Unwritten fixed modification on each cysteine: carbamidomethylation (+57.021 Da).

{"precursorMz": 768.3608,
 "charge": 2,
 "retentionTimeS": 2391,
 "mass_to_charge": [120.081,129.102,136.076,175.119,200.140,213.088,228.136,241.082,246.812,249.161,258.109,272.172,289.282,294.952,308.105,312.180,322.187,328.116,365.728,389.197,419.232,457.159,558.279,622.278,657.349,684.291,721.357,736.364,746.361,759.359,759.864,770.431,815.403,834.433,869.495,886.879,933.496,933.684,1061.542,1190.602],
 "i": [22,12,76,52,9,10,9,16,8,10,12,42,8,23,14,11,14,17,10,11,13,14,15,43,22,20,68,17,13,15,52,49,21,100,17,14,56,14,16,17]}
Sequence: ESEEQVLVM[Oxidation]YHR (99%)
Molecular formula: C65H102N18O23S
Calculated monoisotopic mass: 1534.7086 Da
Mass error: -1.0 ppm
Intensity explained: 65%
Cleavages seen: 8 of 11
Source protein: Cullin-2 (CUL2, Q13617)
Stretches of unproven order: E1-E3, M9-Y10
Matched peaks: 834.433 y6; 136.076 imm. Y; 721.357 y5; 933.496 y7; 175.119 y1; 770.431 y6-64; 622.278 y4; 657.349 y5-64; 684.291 b6-18; 1190.602 y9; 328.116 b3-18; 736.364 precursor-64^2+; 1061.542 y8; 558.279 y4-64; 759.359 precursor-18^2+; 457.159 b4-18; 258.109 internal EQ; 312.180 y2; 200.140 internal QV-28; 228.136 internal QV

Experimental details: The biological material was derived from Homo sapiens. The fragmentation method was HCD.